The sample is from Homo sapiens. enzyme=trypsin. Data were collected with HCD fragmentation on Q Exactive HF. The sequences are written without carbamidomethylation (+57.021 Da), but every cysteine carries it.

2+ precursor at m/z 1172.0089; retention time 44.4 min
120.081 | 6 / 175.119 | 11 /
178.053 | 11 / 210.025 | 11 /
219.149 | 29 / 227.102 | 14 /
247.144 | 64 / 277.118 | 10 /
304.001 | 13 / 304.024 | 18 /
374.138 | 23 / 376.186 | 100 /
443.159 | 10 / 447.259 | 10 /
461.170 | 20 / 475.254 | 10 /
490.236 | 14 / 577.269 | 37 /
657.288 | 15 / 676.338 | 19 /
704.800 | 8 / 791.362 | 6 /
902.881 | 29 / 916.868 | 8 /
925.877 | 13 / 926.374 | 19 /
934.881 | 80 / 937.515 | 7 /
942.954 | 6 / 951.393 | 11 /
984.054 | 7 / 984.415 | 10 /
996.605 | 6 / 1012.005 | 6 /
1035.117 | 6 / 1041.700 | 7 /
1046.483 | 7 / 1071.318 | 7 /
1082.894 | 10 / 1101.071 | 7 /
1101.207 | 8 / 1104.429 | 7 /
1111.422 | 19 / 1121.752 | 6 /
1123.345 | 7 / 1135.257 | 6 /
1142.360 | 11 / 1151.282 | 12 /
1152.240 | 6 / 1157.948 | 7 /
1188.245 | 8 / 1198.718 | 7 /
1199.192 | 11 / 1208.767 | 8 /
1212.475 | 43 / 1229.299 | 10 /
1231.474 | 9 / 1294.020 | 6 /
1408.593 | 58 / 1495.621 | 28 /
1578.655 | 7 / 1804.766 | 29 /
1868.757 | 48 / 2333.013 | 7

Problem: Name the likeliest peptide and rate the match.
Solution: VFEVPEM[Oxidation]SPVTCCDVSSNNR, probability 99%

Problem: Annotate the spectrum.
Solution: 376.186 [b3] | 934.881 [y16++] | 247.144 [b2] | 1408.593 [y12] | 1868.757 [y16] | 1212.475 [y10] | 577.269 [y5] | 902.881 [y16-CH4SO++] | 219.149 [a2] | 1804.766 [y16-CH4SO] | 1495.621 [y13] | 374.138 [internal PEM[Oxidation]] | 461.170 [internal PEM[Oxidation]S] | 926.374 [y16-NH3++] | 676.338 [y6] | 1111.422 [y9] | 657.288 [internal PEM[Oxidation]SPV] | 490.236 [y4] | 227.102 [internal PE] | 925.877 [y16-H2O++] | 951.393 [y8] | 175.119 [y1] | 475.254 [b4] | 447.259 [a4] | 277.118 [internal FE] | 984.415 [y17++] | 704.800 [y12++] | 1578.655 [y14-CH4SO] | 791.362 [y7] | 120.081 [Imm-F]